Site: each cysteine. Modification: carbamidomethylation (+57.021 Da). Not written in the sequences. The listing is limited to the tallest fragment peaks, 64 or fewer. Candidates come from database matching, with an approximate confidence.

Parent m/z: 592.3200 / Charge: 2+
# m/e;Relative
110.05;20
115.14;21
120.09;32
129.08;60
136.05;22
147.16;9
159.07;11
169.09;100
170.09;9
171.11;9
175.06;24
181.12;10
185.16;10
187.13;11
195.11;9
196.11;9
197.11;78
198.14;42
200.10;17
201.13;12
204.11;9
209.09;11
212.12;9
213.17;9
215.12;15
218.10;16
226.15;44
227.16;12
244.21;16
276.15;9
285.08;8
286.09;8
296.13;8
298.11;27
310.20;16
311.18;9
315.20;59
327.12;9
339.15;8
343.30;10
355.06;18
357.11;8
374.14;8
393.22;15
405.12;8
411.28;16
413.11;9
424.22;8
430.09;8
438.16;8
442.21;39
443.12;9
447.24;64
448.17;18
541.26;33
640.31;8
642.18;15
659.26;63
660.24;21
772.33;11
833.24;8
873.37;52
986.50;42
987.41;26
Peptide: PVITLPDGSQR picked at isotope +1 - 0.85
Modifications: none | Molecular formula: C51H87N15O17 | Matched intensity: 42% | Observed mass: 1182.625 Da (M+1 peak) | Stretches of unproven order: P1-V2, P6-D7, G8-Q10
Explained peaks:
a2+	169.09
y1+	175.06
b2+	197.11
y2-H2O+	285.08
b3+	310.20
b4-H2O+	393.22
b4+	411.28
y4-NH3+	430.09
y4+	447.24
y4+ 13C	448.17
y6+	659.26
y6+ 13C	660.24
y7+	772.33
y8+	873.37
y9+	986.50
y9+ 13C	987.41

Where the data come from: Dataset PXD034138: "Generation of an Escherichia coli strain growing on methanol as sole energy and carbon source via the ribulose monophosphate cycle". This sample is of Escherichia coli origin. Sample details: material: cells. Protease for the digest: trypsin. Recorded on Orbitrap Fusion Lumos. Low-resolution MS/MS; allow 0.5 m/z on fragment masses.